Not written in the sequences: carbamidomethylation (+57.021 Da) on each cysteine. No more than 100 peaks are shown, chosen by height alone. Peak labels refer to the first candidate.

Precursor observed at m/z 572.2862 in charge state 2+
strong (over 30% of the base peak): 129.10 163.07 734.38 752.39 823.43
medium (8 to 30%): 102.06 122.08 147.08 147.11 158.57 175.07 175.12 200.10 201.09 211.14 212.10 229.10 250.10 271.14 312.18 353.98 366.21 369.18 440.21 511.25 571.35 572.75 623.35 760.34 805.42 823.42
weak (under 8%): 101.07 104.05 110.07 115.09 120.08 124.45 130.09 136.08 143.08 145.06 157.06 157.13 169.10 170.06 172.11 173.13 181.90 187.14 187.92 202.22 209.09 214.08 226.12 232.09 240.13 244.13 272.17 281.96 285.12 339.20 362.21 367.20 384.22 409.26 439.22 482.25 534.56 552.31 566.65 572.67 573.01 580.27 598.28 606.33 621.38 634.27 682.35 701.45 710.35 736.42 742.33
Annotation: a1 (101.07) | immonium E (102.06) | int AA-CO (115.09) | int AA (143.08) | y2-H2O (145.06) | int SS-CO (147.08) | int SS-H2O (157.06) | y2 (163.07) | int PA (169.10) | a2 (172.11) | int SS (175.07) | b2 (200.10) | int AE (201.09) | int LP (211.14) | y3-H2O (232.09) | int PAA (240.13) | y3 (250.10) | b3 (271.14) | b4-H2O (366.21) | b4-NH3 (367.20) | int PAAE (369.18) | b4 (384.22) | int PAAEA (440.21) | int PAAEAA (511.25) | b6 (552.31) | b7-NH3 (606.33) | b7 (623.35) | b8-H2O (734.38) | y9-H2O (742.33) | b8 (752.39) | y9 (760.34) | b9-H2O (805.42) | b9 (823.43)
Peptide call: QAALPAAEAASSG
Probability correct: 0.99
Modified residues: none | Formula: C47H78N14O19 | Monoisotopic mass: 1142.5568 Da | Error: +0.9 ppm | Backbone bonds with an ion: 9 of 12 | Protein: UPF0449 protein C19orf25 (C19orf25, Q9UFG5) | Taxon: Homo sapiens

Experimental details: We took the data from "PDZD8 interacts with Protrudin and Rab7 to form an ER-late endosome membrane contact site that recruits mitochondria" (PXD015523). The sample is from Homo sapiens. The study identifies interaction partners of the ER protein PDZD8 and of Protrudin (ZFYVE27) to characterise an ER–late endosome membrane contact site. Endogenous proteins were immunoprecipitated from crosslinked HCT116 cells with anti-PDZD8 or anti-Protrudin antibodies, or without antibody as control, in three biological replicates each, and analysed by label-free mass spectrometry. The protease here was trypsin. Instrument used: Q Exactive Plus. Where isotope peaks gave a fragment's charge, it was converted to its singly charged m/z.